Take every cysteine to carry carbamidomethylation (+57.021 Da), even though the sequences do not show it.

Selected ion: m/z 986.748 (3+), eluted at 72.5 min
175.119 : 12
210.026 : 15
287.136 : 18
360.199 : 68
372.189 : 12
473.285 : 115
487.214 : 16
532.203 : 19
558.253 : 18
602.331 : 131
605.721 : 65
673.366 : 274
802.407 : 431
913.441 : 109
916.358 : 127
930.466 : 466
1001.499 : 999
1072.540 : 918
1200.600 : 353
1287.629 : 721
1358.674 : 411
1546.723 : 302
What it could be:
1) KQDDADQDM[Oxidation]M[Oxidation]MAGMASQAAQEAEINAR (0.80)
2) KQDDADQDM[Oxidation]MM[Oxidation]AGMASQAAQEAEINAR (0.10)
The site of the modification is ambiguous.
Source protein: Laminin subunit gamma-1 (LAMC1, P11047)
Protein positions: 1478-1504
Peak identities (first sequence): [(1001.499, "y9"), (1072.540, "y10"), (1287.629, "y12"), (930.466, "y8"), (802.407, "y7"), (1358.674, "y13"), (1200.600, "y11"), (1546.723, "y15"), (673.366, "y6"), (602.331, "y5"), (916.358, "b8"), (473.285, "y4"), (913.441, "y8-NH3"), (360.199, "y3"), (605.721, "b10++"), (532.203, "b9++"), (287.136, "ASQ internal"), (558.253, "b5"), (487.214, "b4"), (175.119, "y1"), (372.189, "b3")]

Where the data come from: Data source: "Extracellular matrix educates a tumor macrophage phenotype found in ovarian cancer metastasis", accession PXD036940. The sample material stems from Homo sapiens. Recorded for this sample: clinical group: ovarian cancer metastasis; extract: ECM enrichment, urea solubilization, trypsin digest. The proteins underwent trypsin digestion. MS instrument: Q Exactive.